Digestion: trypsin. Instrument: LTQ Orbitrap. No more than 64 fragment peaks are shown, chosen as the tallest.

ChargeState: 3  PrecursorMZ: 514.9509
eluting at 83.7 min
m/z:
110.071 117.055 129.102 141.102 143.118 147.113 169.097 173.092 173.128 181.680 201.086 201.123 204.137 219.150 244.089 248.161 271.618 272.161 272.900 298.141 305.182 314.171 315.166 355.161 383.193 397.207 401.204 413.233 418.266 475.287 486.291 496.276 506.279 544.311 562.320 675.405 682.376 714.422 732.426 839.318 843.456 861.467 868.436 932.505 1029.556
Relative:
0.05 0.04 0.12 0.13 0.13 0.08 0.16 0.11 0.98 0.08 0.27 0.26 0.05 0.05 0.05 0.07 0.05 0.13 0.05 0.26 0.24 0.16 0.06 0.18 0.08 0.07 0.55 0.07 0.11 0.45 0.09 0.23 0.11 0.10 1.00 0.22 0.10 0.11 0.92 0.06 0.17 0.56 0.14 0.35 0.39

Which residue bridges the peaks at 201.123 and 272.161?
Delta = 71.038; match: alanine (A) (residue mass 71.037).

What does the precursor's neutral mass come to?
The expression (m/z − 1.00728) × 3 evaluates to 1541.831 Da.

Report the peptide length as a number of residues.
16 residues in total.

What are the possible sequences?
TVAEIPAEGLSGLGTK (99%)

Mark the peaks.
147.113,y1
248.161,y2
305.182,y3
418.266,y4
475.287,y5
562.320,y6
675.405,y7
732.426,y8
861.467,y9
932.505,y10
1029.556,y11
201.123,b2
272.161,b3
401.204,b4
682.376,b7
868.436,b9
129.102,y1-H2O
544.311,y6-H2O
714.422,y8-H2O
843.456,y9-H2O
506.279,y11-H2O(2+)
383.193,b4-H2O
496.276,b5-H2O
173.128,a2
141.102,internal-PA-CO
169.097,internal-PA
173.092,internal-AE-CO
201.086,internal-AE
298.141,internal-PAE
314.171,internal-AEI
315.166,internal-GLSG
355.161,internal-PAEG

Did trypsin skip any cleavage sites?
None were missed.

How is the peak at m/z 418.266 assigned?
The peak at m/z 418.266 belongs to y4, i.e. the last 4 residues (LGTK), charge 1+.

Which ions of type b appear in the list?
b2, b3, b4, b7 and b9.